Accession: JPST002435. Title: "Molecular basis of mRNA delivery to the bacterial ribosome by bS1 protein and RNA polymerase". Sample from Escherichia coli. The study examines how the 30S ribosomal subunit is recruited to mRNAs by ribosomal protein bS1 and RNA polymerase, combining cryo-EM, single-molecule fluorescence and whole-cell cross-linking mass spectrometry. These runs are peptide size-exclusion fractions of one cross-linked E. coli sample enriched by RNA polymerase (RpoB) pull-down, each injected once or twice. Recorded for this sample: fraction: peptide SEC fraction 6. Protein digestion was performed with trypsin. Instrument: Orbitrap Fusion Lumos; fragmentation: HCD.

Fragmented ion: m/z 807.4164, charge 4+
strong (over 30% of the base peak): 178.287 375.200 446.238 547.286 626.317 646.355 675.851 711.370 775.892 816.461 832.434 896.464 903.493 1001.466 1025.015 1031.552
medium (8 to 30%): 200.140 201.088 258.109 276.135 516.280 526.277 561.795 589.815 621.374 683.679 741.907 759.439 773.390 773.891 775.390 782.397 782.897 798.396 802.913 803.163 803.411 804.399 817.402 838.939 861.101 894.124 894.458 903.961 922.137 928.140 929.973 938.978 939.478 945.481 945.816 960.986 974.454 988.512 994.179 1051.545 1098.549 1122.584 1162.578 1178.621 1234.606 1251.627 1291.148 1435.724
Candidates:
* KHEIISE(me)AEAEVAEIQEQFQSGLVTAGE(me)R, 35%
* KHEIISEAE(me)AEVAEIQEQFQSGLVTAGE(me)R, 35%
* KHE(me)IISEAEAEVAEIQEQFQSGLVTAGE(me)R, 10%
* anything else, 20%
Measured neutral mass: 3225.636 Da
Peak identities (best match): 201.088 AE internal, 258.109 QE internal, 276.135 QF internal, 375.200 y3, 446.238 y4, 516.280 y10 2+, 526.277 b9 2+, 547.286 y5, 561.795 b10 2+, 589.815 y11 2+, 621.374 b5, 626.317 b11 2+, 646.355 y6, 675.851 b12 2+, 683.679 b18 3+, 711.370 b13 2+, 759.439 y7, 773.390 y14-H2O 2+, 773.891 y14-H2O 2+ iso1, 775.390 b20 3+, 775.892 b14 2+, 782.397 y14 2+, 782.897 y14 2+ iso1, 802.913 p-H2O 4+, 803.163 p-NH3 4+, 803.411 p-NH3 4+ iso1, 804.399 b21 3+, 816.461 y8, 832.434 b15 2+, 838.939 y15 2+, 861.101 b23 3+, 894.124 b24 3+, 894.458 y16-H2O 2+, 896.464 b16 2+, 903.493 y9, 929.973 y17-H2O 2+, 938.978 y17 2+, 939.478 y17 2+ iso1, 960.986 b17 2+, 988.512 y18 2+, 1025.015 b18 2+, 1031.552 y10, 1051.545 b9, 1098.549 b19 2+, 1122.584 b10, 1162.578 b20 2+, 1178.621 y11, 1234.606 b22 2+, 1251.627 b11, 1291.148 b23 2+, 1435.724 y13